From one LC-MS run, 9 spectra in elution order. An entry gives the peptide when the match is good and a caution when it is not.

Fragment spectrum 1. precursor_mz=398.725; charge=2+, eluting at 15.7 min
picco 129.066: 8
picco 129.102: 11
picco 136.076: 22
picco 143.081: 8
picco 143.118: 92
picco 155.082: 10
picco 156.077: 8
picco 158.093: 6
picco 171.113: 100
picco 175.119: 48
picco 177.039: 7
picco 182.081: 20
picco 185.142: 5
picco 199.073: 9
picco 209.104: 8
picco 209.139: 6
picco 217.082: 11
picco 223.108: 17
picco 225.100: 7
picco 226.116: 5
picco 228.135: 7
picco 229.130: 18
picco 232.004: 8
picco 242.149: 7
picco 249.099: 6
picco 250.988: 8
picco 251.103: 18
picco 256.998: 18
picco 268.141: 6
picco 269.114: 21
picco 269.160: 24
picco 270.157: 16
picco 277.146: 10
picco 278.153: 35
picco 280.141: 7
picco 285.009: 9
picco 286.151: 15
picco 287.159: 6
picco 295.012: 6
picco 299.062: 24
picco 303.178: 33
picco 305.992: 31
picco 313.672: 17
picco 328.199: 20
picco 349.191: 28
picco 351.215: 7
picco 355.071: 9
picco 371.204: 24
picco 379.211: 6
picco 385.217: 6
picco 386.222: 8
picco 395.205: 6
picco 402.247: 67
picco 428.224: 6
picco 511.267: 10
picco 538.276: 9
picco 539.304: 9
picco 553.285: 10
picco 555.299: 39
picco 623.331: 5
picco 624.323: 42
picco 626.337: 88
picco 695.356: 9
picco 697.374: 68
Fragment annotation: 143.08 int AA | 143.12 a2 | 158.09 y1-NH3 | 171.11 b2 | 175.12 y1 | 225.10 int AH(ox) | 228.14 int VQ | 242.15 b3 | 278.15 y4^2+ | 286.15 y2-NH3 | 303.18 y2 | 313.67 y5^2+ | 349.19 y6^2+ | 385.22 y3-NH3 | 395.21 b4 | 402.25 y3 | 538.28 y4-NH3 | 555.30 y4 | 626.34 y5 | 697.37 y6
Candidates: {"VAAH(ox)VQR": "high, 90%"}
Backbone bonds with an ion: 6 of 6 | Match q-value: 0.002 | Species: Homo sapiens

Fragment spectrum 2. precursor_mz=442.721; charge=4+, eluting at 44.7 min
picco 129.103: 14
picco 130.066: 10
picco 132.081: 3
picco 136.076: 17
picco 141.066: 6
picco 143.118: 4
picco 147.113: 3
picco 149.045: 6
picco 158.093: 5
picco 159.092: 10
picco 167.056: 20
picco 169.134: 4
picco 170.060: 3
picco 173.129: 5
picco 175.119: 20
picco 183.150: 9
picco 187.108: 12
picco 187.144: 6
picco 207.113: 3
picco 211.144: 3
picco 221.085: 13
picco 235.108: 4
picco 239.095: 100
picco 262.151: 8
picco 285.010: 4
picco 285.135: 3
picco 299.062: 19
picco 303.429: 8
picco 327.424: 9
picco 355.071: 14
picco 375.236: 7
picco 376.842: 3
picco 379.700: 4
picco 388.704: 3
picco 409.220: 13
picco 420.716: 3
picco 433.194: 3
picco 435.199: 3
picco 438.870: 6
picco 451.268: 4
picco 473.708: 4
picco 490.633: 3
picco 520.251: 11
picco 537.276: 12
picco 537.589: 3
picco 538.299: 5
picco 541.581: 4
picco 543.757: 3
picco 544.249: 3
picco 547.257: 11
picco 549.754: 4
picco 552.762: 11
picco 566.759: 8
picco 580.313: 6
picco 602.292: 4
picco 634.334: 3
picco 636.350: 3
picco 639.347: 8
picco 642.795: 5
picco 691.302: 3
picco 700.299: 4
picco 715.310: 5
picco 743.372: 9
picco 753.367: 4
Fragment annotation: 158.09 y1-NH3 | 159.09 W immonium | 175.12 y1 | 409.22 y3 | 473.71 b9-H2O^2+ | 520.25 y4-NH3 | 537.28 y4 | 566.76 b11^2+ | 636.35 y5 | 715.31 y13^2+
Candidates: {"KPIDWGAASPAVQSFR, carrying a potassium ion in place of a proton (+37.956 Da) at an undetermined site": "low, 40%"}

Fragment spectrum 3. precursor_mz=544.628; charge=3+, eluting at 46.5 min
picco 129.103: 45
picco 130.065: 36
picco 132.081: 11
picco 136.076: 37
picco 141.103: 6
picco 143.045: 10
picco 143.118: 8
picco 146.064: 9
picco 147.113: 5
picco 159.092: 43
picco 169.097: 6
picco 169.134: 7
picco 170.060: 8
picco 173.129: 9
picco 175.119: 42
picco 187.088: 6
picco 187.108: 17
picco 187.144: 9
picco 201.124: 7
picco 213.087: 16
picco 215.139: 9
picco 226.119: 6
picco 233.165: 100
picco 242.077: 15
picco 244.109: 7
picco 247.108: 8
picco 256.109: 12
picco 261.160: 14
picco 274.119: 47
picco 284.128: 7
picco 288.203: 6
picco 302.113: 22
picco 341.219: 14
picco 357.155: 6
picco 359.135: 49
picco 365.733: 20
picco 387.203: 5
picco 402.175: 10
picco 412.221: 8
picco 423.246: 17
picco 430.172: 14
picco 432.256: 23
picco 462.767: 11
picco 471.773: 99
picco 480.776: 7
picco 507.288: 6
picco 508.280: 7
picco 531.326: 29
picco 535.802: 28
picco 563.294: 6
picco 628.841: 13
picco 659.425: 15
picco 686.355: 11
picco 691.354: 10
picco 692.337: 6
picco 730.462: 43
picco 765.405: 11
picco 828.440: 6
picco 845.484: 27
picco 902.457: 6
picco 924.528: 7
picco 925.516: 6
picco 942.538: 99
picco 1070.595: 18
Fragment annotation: 141.10 int AP-CO | 159.09 W immonium | 169.10 int AP | 173.13 int SL-CO | 175.12 y1 | 201.12 int SL | 213.09 int PN(deam) | 226.12 int GAP | 233.17 a2 | 244.11 int WG | 261.16 b2 | 274.12 int DW-CO | 288.20 y2 | 302.11 int DW | 359.14 int DWG | 365.73 y7^2+ | 412.22 int PN(deam)AK | 423.25 y8^2+ | 430.17 int DWGA | 432.26 y4 | 462.77 y9-H2O^2+ | 471.77 y9^2+ | 507.29 y10^2+ | 531.33 y5 | 535.80 y11^2+ | 628.84 y12^2+ | 659.43 y6 | 686.36 y13^2+ | 730.46 y7 | 845.48 y8 | 924.53 y9-H2O | 925.52 y9-NH3 | 942.54 y9 | 1070.60 y11
Candidates: {"FLDWGAPN(deam)AKVGSLR": "very high, 99%"}
Backbone bonds with an ion: 12 of 14 | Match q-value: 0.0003 | Species: Homo sapiens

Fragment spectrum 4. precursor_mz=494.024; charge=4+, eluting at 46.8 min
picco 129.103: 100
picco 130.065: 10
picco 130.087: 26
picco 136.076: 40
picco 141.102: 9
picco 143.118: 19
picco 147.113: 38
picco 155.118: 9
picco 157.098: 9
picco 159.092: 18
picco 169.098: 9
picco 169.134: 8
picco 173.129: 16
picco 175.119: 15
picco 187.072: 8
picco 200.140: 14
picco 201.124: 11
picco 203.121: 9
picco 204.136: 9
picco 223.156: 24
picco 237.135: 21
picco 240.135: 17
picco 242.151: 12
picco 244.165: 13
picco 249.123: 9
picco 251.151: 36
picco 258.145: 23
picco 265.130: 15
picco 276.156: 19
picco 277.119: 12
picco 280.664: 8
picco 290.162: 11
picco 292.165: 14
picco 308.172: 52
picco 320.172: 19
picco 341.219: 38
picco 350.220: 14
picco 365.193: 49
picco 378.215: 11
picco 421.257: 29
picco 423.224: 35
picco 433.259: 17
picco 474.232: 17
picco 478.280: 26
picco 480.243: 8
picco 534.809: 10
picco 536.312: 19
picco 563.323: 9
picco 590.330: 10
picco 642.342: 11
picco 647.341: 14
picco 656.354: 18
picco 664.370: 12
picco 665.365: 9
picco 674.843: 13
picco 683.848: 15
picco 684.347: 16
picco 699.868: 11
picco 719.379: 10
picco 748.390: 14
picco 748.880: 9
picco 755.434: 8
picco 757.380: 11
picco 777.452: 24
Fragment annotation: 129.10 y1-H2O | 130.09 y1-NH3 | 136.08 Y immonium | 143.12 a2 | 147.11 y1 | 258.15 y2-H2O | 276.16 y2 | 290.16 b3-H2O | 308.17 b3 | 350.22 int VHL | 421.26 b4 | 423.22 y3 | 536.31 y4 | 647.34 y5-NH3 | 656.35 y10^2+ | 664.37 y5 | 719.38 b8 | 777.45 y6
Candidates: {"AVHLPSGGQYK(cm)IQIFEK": "low, 45%"}

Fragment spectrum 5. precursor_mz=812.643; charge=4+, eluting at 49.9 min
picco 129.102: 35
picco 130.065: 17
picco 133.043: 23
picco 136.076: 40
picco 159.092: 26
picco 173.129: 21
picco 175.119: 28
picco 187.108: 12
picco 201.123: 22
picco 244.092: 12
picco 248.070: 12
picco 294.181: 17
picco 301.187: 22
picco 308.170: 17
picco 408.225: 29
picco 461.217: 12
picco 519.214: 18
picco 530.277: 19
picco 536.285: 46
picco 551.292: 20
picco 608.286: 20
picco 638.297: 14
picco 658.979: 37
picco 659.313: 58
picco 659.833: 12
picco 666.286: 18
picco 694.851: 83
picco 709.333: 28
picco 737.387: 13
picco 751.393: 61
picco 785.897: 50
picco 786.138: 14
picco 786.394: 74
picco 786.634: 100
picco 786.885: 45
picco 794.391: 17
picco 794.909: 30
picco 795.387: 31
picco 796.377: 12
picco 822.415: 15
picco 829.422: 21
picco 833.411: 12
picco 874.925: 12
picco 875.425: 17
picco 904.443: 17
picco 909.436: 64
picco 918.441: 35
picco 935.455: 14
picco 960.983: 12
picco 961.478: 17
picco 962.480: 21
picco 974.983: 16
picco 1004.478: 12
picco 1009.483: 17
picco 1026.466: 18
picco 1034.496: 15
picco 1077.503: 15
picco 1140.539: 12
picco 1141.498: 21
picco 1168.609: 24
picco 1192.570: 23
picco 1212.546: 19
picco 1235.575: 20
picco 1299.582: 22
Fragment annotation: 129.10 y1-H2O | 133.04 C(cam) immonium | 136.08 Y immonium | 173.13 int LS-CO | 201.12 int LS | 244.09 int ADG | 248.07 int SC(cam) | 301.19 y3 | 461.22 y4 | 530.28 b14^3+ | 551.29 b9^2+ | 608.29 y5 | 694.85 b12^2+ | 709.33 y6 | 751.39 b13^2+ | 785.90 b14-H2O^2+ | 786.39 b14-NH3^2+ | 794.91 b14^2+ | 822.42 y7 | 874.93 b15^2+ | 875.43 b15^2+ 13C | 909.44 b16-H2O^2+ | 918.44 b16^2+ | 962.48 y9-CH4SO | 974.98 b17^2+ | 1009.48 b18-H2O^2+ | 1026.47 y9 | 1077.50 y10-CH4SO | 1141.50 y10 | 1212.55 y11 | 1235.58 y12-CH4SO | 1299.58 y12
Candidates: {"RYRLPSNVDQ(deam)SALSC(cam)SLSADGM(ox)LTFC(cam)GPK": "moderate, 80%", "RYRLPSN(deam)VDQSALSC(cam)SLSADGM(ox)LTFC(cam)GPK": "very low, 10%"}
Species: Homo sapiens

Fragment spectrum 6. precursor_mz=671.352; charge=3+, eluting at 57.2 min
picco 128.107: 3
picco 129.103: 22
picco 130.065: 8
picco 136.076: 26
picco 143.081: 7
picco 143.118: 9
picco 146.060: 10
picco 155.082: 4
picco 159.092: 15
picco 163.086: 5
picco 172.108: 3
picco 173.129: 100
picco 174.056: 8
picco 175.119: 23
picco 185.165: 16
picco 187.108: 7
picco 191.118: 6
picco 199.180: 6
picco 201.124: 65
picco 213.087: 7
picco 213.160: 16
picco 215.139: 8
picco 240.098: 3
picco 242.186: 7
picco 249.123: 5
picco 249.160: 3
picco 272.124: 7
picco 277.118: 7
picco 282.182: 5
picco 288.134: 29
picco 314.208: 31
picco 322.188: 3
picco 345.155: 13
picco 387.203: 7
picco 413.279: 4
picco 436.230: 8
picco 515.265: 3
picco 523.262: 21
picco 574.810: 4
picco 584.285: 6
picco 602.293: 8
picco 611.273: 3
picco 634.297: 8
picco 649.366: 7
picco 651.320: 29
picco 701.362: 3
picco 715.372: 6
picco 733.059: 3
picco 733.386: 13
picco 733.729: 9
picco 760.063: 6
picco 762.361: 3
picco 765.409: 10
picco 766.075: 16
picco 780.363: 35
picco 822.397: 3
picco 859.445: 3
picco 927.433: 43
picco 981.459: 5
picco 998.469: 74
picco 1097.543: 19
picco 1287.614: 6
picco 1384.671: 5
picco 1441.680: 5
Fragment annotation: 155.08 int GP | 159.09 W immonium | 173.13 a2 | 175.12 y1 | 185.17 int IV-CO | 187.11 int VS | 201.12 b2 | 213.16 int IV | 249.12 int FE-CO | 277.12 int FE | 288.13 int PW(kyn) | 314.21 b3 | 322.19 y2 | 345.16 int GPW(kyn) | 387.20 int PW(kyn)V | 413.28 b4 | 436.23 y3 | 523.26 y4 | 634.30 y5-NH3 | 651.32 y5 | 762.36 y6-H2O | 780.36 y6 | 927.43 y7 | 998.47 y8 | 1097.54 y9 | 1287.61 y10 | 1384.67 y11 | 1441.68 y12
Candidates: {"SIIVSAGPW(kyn)VAFEQSNFR": "high, 90%"}
Backbone bonds with an ion: 15 of 17 | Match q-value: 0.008 | Species: Homo sapiens

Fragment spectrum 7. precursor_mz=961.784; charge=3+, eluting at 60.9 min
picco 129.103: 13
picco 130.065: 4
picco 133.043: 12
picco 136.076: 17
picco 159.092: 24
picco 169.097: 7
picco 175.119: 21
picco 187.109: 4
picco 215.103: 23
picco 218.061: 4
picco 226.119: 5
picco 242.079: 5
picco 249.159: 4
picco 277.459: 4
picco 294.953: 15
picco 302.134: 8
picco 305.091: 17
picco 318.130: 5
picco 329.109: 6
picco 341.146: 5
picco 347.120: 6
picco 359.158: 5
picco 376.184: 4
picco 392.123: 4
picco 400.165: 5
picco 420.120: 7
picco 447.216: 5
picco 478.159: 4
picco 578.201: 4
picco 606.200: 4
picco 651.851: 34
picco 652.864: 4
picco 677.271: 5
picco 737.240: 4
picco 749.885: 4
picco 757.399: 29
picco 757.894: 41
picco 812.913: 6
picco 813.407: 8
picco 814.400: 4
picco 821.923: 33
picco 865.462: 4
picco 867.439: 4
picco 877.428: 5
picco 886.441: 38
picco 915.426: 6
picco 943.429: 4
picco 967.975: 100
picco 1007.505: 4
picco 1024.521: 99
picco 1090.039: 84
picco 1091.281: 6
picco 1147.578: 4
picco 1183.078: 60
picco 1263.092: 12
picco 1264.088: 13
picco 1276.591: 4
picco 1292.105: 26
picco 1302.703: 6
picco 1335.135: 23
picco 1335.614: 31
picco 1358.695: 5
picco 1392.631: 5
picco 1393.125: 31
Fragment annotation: 133.04 C(cam) immonium | 136.08 Y immonium | 159.09 W immonium | 175.12 y1 | 187.11 a2 | 215.10 b2 | 218.06 int GC(cam) | 226.12 int QP | 302.13 b3 | 305.09 int SGC(cam) | 318.13 int WM | 341.15 b4-H2O | 347.12 int C(cam)W | 359.16 b4 | 420.12 int DSGC(cam) | 478.16 int C(cam)WM | 651.85 y10^2+ | 757.89 y12^2+ | 812.91 y13-H2O^2+ | 813.41 y13-NH3^2+ | 821.92 y13^2+ | 865.46 y6-NH3 | 877.43 y14-H2O^2+ | 886.44 y14^2+ | 967.98 y15^2+ | 1024.52 y16^2+ | 1090.04 y17^2+ | 1183.08 y18^2+ | 1263.09 y19^2+ | 1302.70 y10 | 1335.14 y21^2+ | 1392.63 y22^2+
Candidates: {"VDSGC(cam)WMLYEQPN(deam)YSGLQYFLRR": "high, 95%"}
Backbone bonds with an ion: 13 of 22 | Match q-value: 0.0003 | Species: Homo sapiens

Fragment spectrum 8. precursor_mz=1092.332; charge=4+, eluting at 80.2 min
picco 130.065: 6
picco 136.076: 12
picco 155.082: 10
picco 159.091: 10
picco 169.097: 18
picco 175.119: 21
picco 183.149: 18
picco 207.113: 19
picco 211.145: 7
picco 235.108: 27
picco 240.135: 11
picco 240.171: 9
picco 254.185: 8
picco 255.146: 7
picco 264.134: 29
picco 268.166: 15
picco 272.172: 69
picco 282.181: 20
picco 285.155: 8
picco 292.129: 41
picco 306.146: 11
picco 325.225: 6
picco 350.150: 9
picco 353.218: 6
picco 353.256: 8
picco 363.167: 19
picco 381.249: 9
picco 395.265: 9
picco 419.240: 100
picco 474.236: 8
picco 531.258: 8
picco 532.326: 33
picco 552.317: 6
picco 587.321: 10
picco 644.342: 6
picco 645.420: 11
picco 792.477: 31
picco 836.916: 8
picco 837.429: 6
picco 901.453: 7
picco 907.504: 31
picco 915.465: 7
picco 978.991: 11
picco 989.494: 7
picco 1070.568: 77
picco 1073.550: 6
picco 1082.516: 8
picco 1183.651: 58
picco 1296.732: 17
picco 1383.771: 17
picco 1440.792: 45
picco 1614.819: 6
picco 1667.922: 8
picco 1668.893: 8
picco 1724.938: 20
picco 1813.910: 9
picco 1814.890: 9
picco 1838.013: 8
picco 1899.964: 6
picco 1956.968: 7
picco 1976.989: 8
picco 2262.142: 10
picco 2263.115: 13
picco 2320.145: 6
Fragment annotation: 136.08 Y immonium | 155.08 int GP | 159.09 W immonium | 169.10 int AP | 175.12 y1 | 183.15 int PI-CO | 211.15 int PI | 240.14 int APA | 255.15 y2-NH3 | 264.13 a2 | 268.17 int GPI | 272.17 y2 | 282.18 int PAI | 285.16 int IGGG | 292.13 b2 | 350.15 int YW | 353.22 int APAI | 363.17 b3 | 381.25 int GPII | 395.27 int PAIL | 419.24 y3 | 531.26 b5 | 532.33 y4 | 644.34 b6 | 792.48 y6 | 907.50 y7 | 1070.57 y8 | 1183.65 y9 | 1296.73 y10 | 1383.77 y11 | 1440.79 y12 | 1667.92 y15 | 1724.94 y16 | 1813.91 b16 | 1838.01 y17
Candidates: {"(cam)-SFAPAILTGNFTNHWVYWVGPIIGGGLGSLLYDFLLFPR": "very low, 30%", "SFAPAILTGNFTNH(cam)WVYWVGPIIGGGLGSLLYDFLLFPR": "very low, 20%"}

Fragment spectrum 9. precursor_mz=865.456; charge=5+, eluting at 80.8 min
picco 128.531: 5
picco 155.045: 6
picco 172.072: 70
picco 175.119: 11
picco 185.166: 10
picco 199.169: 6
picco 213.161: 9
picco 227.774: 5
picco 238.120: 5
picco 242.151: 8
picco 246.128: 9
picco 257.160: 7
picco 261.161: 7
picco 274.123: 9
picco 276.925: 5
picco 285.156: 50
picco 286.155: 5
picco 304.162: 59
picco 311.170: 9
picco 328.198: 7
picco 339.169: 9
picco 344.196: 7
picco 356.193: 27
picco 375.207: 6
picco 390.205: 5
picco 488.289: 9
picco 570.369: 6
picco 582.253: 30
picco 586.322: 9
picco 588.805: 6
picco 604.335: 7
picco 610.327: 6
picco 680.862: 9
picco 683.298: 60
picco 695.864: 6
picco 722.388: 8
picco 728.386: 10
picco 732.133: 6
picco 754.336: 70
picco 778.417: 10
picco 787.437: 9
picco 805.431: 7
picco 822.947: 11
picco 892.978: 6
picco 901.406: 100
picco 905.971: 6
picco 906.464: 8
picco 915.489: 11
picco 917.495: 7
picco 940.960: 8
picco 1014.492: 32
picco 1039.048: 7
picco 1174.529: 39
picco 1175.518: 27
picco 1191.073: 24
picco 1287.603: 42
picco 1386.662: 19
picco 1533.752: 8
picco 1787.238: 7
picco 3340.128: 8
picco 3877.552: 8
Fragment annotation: 155.05 b2-NH3 | 172.07 b2 | 175.12 y1 | 185.17 int VL-CO | 213.16 int VL | 242.15 int LQ | 246.13 int LC(cam)-CO | 257.16 a3 | 261.16 int IF | 274.12 int LC(cam) | 285.16 b3 | 286.16 y2-H2O | 304.16 y2 | 328.20 a4 | 339.17 b4-NH3 | 356.19 b4 | 390.21 int EIF | 488.29 int LQFV | 582.25 y4 | 683.30 y5 | 754.34 y6 | 778.42 b16-H2O^2+ | 822.95 b17^2+ | 901.41 y7 | 917.50 b9-H2O | 1014.49 y8 | 1174.53 y9 | 1287.60 y10 | 1386.66 y11 | 1533.75 y12
Candidates: {"GNLALN(deam)TLHPAVSVGQATTVEIFLTLQFVLC(cam)IFATYDER": "moderate, 70%", "GNLALNTLHPAVSVGQ(deam)ATTVEIFLTLQFVLC(cam)IFATYDER": "very low, 10%", "GNLALNTLHPAVSVGQATTVEIFLTLQFVLC(cam)IFATYDER at M+1": "very low, 5%"}
Species: Homo sapiens

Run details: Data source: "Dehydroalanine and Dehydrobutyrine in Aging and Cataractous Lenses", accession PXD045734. The sample is from Homo sapiens. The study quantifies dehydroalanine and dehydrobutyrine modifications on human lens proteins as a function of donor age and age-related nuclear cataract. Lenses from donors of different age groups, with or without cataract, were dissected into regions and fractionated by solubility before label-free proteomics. Lens regions homogenized and split into water-soluble, urea-soluble and urea-insoluble fractions; reduced, alkylated, trypsin-digested, STAGE-tip cleaned; nanoLC C18 90-min gradient, Q Exactive Plus, data-dependent HCD MS/MS. The sample: material: lens fiber cells; extract: urea-insoluble fraction; lens region: outer nucleus. Protease used: trypsin. The technique used to fragment the peptides was HCD.